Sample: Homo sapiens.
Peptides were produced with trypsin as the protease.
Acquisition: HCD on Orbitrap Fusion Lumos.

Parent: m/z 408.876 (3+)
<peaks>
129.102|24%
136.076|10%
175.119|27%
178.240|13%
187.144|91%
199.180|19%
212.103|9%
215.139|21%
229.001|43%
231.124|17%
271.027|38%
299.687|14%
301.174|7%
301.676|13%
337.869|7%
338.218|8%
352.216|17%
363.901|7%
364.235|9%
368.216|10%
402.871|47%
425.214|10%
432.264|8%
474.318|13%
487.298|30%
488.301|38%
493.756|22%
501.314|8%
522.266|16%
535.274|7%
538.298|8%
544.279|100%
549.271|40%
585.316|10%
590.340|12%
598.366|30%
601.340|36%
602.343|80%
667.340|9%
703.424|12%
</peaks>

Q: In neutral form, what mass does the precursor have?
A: 1223.606 Da, the result of (m/z minus 1.00728) times 3.

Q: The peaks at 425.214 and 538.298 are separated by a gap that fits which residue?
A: Gap of 113.084 observed, consistent with residue mass 113.084 for leucine or isoleucine (L/I).

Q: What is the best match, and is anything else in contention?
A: HTYRELYSR (near certain, 99%)

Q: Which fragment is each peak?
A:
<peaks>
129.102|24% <?>
136.076|10% <Y immonium>
175.119|27% <y1>
178.240|13% <?>
187.144|91% <?>
199.180|19% <?>
212.103|9% <?>
215.139|21% <?>
229.001|43% <?>
231.124|17% <?>
271.027|38% <?>
299.687|14% <?>
301.174|7% <?>
301.676|13% <?>
337.869|7% <?>
338.218|8% <?>
352.216|17% <?>
363.901|7% <?>
364.235|9% <?>
368.216|10% <?>
402.871|47% <p-H2O^3>
425.214|10% <y3>
432.264|8% <?>
474.318|13% <?>
487.298|30% <?>
488.301|38% <?>
493.756|22% <y7^2>
501.314|8% <?>
522.266|16% <?>
535.274|7% <y8-H2O^2>
538.298|8% <y4>
544.279|100% <y8^2>
549.271|40% <?>
585.316|10% <?>
590.340|12% <?>
598.366|30% <?>
601.340|36% <?>
602.343|80% <?>
667.340|9% <y5>
703.424|12% <?>
</peaks>